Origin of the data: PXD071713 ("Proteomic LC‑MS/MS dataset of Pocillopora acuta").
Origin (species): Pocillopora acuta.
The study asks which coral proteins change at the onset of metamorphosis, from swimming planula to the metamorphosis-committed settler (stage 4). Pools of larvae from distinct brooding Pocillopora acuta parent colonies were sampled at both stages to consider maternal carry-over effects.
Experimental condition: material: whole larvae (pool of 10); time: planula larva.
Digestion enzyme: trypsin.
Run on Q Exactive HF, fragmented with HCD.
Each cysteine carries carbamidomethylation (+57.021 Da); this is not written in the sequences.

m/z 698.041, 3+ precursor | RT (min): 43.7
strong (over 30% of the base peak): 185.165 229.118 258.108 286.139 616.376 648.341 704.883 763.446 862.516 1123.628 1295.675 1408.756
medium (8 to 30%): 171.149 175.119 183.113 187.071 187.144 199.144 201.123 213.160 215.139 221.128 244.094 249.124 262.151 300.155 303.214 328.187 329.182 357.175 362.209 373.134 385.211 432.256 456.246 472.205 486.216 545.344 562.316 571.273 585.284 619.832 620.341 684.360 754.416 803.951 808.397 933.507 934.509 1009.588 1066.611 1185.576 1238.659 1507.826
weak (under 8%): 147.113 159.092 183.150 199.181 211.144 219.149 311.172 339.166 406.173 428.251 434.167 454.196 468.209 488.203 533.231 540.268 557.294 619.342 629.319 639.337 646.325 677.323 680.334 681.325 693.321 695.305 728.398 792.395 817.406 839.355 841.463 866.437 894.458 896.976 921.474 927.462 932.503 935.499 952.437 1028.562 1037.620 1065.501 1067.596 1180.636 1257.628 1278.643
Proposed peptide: LDAGEVVIGDGGFVFALEKR [almost certain, 99%]
Elemental formula: C95H150N24O29 | Calculated monoisotopic mass: 2091.1001 Da | Explained intensity: 71% | Backbone bonds with an ion: 18 of 19 | Source protein: Hcy-binding domain-containing protein (pdam_00017049, A0A3M6TR29) | Residues: 11-30 | Neutral mass: 2091.101 Da | Residues the ladder does not order: L1-D2
Identified fragments:
171.149 → int(VV-CO)
175.119 → y1
185.165 → int(VI-CO)
187.071 → int(DA)
199.144 → int(VV)
201.123 → a2
213.160 → int(VI)
229.118 → b2
244.094 → int(DAG)
258.108 → int(AGE)
286.139 → int(GEV)
300.155 → b3
303.214 → y2
328.187 → int(EVV)
329.182 → a4
339.166 → b4-H2O
357.175 → b4
373.134 → int(DAGE)
385.211 → int(GEVV)
432.256 → y3
468.209 → b5-H2O
486.216 → b5
545.344 → y4
557.294 → a6
562.316 → y10(2+)
585.284 → b6
616.376 → y5
619.832 → y11(2+)
639.337 → y12-H2O(2+)
648.341 → y12(2+)
684.360 → b7
704.883 → y13(2+)
754.416 → y14(2+)
763.446 → y6
803.951 → y15(2+)
862.516 → y7
896.976 → y17(2+)
932.503 → y18(2+)
1009.588 → y8
1066.611 → y9
1123.628 → y10
1238.659 → y11
1278.643 → y12-NH3
1295.675 → y12
1408.756 → y13
1507.826 → y14